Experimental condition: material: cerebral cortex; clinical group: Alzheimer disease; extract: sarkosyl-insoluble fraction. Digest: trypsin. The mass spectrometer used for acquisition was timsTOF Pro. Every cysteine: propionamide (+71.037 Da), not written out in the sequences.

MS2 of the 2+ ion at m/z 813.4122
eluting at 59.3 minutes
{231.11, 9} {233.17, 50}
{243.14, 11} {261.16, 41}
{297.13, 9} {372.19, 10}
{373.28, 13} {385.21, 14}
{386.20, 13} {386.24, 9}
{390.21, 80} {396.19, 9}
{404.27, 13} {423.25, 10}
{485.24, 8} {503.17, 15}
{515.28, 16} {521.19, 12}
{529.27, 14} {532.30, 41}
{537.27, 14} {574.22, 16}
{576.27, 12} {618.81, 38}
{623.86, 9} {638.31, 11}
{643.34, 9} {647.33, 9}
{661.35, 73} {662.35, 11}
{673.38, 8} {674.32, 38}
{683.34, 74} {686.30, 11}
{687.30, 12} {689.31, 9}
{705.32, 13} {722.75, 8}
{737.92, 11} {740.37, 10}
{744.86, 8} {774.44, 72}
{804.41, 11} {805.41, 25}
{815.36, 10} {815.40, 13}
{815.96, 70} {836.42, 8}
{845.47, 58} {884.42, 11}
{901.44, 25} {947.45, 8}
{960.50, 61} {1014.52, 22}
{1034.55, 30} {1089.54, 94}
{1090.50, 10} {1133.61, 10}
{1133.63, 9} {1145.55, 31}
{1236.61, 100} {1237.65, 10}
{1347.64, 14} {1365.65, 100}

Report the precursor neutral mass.
It is 1624.810 Da, since (m/z − 1.00728) × 2 gives that value.

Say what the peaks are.
mz,ion
233.17,a2+
243.14,IE internal
261.16,b2+
372.19,b3-H2O+
386.20,QEK internal
386.24,y3-H2O+
390.21,b3+
515.28,y4-NH3+
532.30,y4+
537.27,b4+
618.81,y10++
643.34,y5-H2O+
661.35,y5+
674.32,y11-H2O++
683.34,y11++
774.44,y6+
804.41,prec-H2O++
845.47,y7+
947.45,b8-H2O+
960.50,y8+
1089.54,y9+
1236.61,y10+
1347.64,y11-H2O+
1365.65,y11+

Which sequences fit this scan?
FIEFEDALEQEKK
Reliability: high
Other possibilities: n/a

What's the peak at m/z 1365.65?
The ion at m/z 1365.65 is y11+, corresponding to the last 11 residues (EFEDALEQEKK), charge 1+.

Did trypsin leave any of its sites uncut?
1 (after K12).

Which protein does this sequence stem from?
C-Jun-amino-terminal kinase-interacting protein 3 (MAPK8IP3, Q9UPT6), residues 108 to 120.

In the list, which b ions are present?
b2, b3 and b4.